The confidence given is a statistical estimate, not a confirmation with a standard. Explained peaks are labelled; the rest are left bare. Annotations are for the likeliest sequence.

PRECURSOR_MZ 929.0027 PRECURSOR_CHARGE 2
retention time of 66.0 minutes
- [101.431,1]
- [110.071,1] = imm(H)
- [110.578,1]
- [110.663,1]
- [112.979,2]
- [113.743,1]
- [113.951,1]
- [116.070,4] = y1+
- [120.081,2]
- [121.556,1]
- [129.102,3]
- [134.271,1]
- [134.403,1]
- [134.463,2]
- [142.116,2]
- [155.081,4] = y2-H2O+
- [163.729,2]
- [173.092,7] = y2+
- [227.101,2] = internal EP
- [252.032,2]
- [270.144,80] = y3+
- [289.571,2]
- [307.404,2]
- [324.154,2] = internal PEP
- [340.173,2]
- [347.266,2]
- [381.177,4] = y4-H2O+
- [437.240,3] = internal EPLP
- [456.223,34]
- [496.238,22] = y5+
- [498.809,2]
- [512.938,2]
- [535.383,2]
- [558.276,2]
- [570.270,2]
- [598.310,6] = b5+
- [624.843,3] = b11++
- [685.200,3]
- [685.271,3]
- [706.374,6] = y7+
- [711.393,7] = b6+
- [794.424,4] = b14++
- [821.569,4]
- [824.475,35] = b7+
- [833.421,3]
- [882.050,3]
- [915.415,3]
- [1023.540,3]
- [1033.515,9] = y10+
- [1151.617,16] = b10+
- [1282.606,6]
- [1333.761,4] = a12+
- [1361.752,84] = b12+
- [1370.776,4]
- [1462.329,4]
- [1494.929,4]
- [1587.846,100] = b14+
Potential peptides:
- (pyro)-QVIHHILPTEPLPEPGP	99%
Modifications: cyclisation to pyroglutamate on the N-terminus | Calculated mass: 1855.9832 Da | Share of listed intensity explained: 78% | Cleavages seen: 9 of 16 | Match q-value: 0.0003 | From protein: Methylosome protein WDR77 (WDR77, Q5E9I7) | Precursor neutral mass: 1855.991 Da | Stretches of unproven order: Q1-H5, P8-E10, P13-E14

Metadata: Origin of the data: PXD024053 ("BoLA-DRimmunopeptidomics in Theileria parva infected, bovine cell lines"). Organism of origin: Bos taurus. No enzymatic digestion preceded the measurement of these peptides.